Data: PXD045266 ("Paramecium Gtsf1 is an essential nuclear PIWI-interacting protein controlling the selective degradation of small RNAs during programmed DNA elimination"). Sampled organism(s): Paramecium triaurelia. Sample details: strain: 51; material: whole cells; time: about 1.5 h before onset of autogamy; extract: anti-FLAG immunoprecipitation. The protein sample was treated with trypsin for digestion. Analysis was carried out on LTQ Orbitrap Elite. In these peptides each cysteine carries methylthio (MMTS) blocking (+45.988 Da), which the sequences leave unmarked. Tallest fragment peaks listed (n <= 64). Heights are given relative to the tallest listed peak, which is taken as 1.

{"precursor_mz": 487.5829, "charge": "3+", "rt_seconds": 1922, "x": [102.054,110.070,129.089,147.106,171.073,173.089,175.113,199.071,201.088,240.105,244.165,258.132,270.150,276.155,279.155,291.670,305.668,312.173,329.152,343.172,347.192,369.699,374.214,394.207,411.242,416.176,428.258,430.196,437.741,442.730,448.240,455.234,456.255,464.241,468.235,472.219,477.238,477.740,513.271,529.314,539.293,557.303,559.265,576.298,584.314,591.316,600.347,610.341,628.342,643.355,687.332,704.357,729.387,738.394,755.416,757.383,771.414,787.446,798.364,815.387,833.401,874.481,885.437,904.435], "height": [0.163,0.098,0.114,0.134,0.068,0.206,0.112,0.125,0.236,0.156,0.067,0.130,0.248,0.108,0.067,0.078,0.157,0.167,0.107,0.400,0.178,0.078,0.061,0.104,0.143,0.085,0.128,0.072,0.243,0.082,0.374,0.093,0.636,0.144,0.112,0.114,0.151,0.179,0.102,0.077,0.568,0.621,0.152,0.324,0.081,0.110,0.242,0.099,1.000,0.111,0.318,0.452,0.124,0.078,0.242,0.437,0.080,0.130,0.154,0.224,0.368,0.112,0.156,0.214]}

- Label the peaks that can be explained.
  276.155 -> y2 +EK, 347.192 -> y3 +A, 448.240 -> y4 +T, 576.298 -> y5 +Q, 704.357 -> y6 +Q, 833.401 -> y7 +E, 904.435 -> y8 +A, 343.172 -> b3 +RGE, 456.255 -> b4 +L, 557.303 -> b5 +T, 279.155 -> b5++, 628.342 -> b6 +A, 757.383 -> b7 +E, 885.437 -> b8 +Q, 687.332 -> y6-NH3, 815.387 -> y7-H2O, 539.293 -> b5-H2O, 270.150 -> b5-H2O++, 305.668 -> b6-H2O++, 428.258 -> a4, 600.347 -> a6, 729.387 -> a7, 201.088 -> AE internal, 430.196 -> TAEQ internal, 102.054 -> Imm-E

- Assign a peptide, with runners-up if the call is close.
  {"RGELTAEQQTAEK": "probable, 95%"}

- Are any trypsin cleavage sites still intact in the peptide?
  1, located after R1.

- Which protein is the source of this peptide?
  60S ribosomal protein L6 (POCTA_138.1.T0270252, A0A8S1TQ80, Paramecium octaurelia), residues 128 to 140 (not unique: other genes encoding it, 2).

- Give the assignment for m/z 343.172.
  The m/z 343.172 peak is b3, meaning the first 3 residues (RGE), charge 1+.

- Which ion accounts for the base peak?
  The signal at m/z 628.342 is annotated b6: the first 6 residues (RGELTA), charge 1+.